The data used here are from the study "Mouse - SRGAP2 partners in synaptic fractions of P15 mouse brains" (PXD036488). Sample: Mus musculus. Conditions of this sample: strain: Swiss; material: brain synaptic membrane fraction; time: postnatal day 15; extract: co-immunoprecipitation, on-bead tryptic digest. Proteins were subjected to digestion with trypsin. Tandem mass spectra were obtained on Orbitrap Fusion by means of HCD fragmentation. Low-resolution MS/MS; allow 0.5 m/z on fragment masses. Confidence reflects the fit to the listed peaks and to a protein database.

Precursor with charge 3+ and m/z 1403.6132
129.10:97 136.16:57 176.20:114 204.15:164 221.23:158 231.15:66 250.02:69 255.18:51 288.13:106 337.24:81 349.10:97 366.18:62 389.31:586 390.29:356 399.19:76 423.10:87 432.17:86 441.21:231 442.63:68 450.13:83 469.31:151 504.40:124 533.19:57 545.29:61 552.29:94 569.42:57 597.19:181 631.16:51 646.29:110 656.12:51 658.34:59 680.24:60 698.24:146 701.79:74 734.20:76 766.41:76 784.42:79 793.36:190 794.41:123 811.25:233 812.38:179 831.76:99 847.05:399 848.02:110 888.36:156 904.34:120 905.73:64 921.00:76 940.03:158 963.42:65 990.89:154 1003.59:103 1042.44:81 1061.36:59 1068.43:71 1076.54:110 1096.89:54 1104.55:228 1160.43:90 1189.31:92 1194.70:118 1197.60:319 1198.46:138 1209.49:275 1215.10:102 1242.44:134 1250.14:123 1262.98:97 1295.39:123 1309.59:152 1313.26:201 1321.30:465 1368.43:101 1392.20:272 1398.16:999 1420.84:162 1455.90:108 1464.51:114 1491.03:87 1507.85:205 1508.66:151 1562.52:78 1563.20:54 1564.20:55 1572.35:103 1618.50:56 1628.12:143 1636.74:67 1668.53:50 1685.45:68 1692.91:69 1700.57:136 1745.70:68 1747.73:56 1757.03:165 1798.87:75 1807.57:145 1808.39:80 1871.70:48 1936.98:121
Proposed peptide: FTGYQTIQQQSSSETEGEGGNTADASSEEEGDRVEDGKGK (highly likely, 90%)
PTMs: none; Intensity explained: 41%; Observed mass: 4207.818 Da; Residues the ladder does not order: F1-T2, G3-Y4, I7-Q10, S13-E16, G17-E18, G19-T22, A25-G31, R33-E35, G37-K38, G39-K40
Peak labels: 204.15 [y2]; 389.31 [y4]; 504.40 [y5]; 888.36 [y8]; 1003.59 [y9]; 1692.91 [y16]; 847.05 [y16^2]; 1807.57 [y17]; 904.34 [y17^2]; 940.03 [y18^2]; 1104.55 [y22^2]; 1197.60 [y24^2]; 1420.84 [y28^2]; 1464.51 [y29^2]; 1507.85 [y30^2]; 1321.30 [y38^3]; 469.31 [b4]; 597.19 [b5]; 698.24 [b6]; 129.10 [y1-18]; 231.15 [b2-18]; 288.13 [b3-18]; 680.24 [b6-18]; 1250.14 [b24-18^2]; 221.23 [a2]; 441.21 [a4]; 793.36 [b7-18 or b14^2]; 811.25 [b7 or y15^2]; 1189.31 [y11 or y24-17^2]; 136.16 [immonium Y]; 1808.39 [y17+i]